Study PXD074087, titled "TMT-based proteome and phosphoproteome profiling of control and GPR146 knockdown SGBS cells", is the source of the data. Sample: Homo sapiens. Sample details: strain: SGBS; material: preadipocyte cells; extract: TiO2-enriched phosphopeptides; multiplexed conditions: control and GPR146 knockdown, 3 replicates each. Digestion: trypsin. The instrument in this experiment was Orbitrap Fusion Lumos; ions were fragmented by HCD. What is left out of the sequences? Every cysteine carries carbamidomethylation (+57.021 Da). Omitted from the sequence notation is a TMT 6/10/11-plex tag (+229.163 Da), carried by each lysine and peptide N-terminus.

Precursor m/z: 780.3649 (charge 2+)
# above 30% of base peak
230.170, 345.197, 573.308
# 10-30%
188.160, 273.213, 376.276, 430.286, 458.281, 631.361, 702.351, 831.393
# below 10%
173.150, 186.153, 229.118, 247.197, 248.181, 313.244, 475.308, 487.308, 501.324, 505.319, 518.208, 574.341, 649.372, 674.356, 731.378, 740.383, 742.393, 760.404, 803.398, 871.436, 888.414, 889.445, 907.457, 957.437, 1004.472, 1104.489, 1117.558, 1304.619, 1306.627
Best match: DLDEEGS[+79.9663]EK (confident)
Monoisotopic mass: 1558.7169 Da
Mass error: -1.1 ppm
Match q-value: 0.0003
Protein match: 17S U2 SnRNP complex component HTATSF1 (HTATSF1, O43719)
Position in protein: 573-581
Taxon: Homo sapiens
Precursor neutral mass: 1558.715 Da
Labelled peaks: whole tag at 230.170, b1+ at 345.197, b3+ at 573.308, y1+ at 376.276, b4+ at 702.351, b2+ at 458.281, a2+ at 430.286, y4-H3PO4+ at 631.361, b5+ at 831.393, y2+ at 505.319, a4+ at 674.356, y6-H3PO4+ at 889.445, a5+ at 803.398, b6+ at 888.414, y5-H3PO4+ at 760.404, y3-H3PO4+ at 574.341, prec-H3PO4++ at 731.378, b7-H3PO4+ at 957.437, y7-H3PO4+ at 1004.472, internal-LD at 229.118, y8-H3PO4+ at 1117.558, y2-H2O+ at 487.308